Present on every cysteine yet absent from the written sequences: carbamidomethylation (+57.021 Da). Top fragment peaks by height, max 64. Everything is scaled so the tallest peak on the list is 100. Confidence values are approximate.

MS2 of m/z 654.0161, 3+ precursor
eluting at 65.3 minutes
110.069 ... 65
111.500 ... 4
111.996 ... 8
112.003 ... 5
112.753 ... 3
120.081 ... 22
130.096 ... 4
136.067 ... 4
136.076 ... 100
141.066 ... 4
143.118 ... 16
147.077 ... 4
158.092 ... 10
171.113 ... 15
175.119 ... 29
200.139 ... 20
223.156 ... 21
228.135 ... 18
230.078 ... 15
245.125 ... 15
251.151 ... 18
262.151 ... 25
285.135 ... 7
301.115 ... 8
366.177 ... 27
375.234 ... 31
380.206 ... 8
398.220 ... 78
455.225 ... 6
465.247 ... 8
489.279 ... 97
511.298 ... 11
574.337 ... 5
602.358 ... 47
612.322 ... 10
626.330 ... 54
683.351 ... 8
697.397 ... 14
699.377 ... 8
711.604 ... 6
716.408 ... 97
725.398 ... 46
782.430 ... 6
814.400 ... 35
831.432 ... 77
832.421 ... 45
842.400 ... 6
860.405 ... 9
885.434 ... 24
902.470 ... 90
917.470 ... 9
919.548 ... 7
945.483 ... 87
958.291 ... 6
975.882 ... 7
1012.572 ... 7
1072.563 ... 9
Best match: LFHIDVYGLADNLNLSR
How sure: 0.99
Formula: C89H138N24O26
Calculated monoisotopic mass: 1959.0214 Da
Precursor error: +2.6 ppm
Matched intensity: 87%
Bond coverage: 14 of 16
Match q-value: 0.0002
Residues whose order the peaks leave open: L1-H3
Fragment annotation: 136.076 [imm. Y] | 489.279 [y4] | 716.408 [y6] | 902.470 [y8] | 945.483 [b8] | 398.220 [b3] | 831.432 [y7] | 110.069 [imm. H] | 626.330 [b5] | 602.358 [y5] | 725.398 [b6] | 814.400 [y7-NH3] | 375.234 [y3] | 175.119 [y1] | 366.177 [int. HID] | 262.151 [y2] | 885.434 [y8-NH3] | 120.081 [imm. F] | 223.156 [int. HI-CO] | 200.139 [int. NL-CO] | 228.135 [int. NL] | 251.151 [int. HI] | 143.118 [int. GL-CO] | 230.078 [int. DN] | 171.113 [int. GL] | 245.125 [y2-NH3] | 511.298 [b4] | 158.092 [y1-NH3] | 1072.563 [y10] | 699.377 [y6-NH3] | 301.115 [int. ADN] | 380.206 [b3-H2O] | 465.247 [int. HIDV] | 285.135 [int. FH]

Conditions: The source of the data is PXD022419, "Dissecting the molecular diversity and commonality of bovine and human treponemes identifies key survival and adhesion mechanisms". Sample conditions: organism: Treponema pedis; material: cell pellet. The enzyme used for digestion was trypsin. The instrument used was Q Exactive.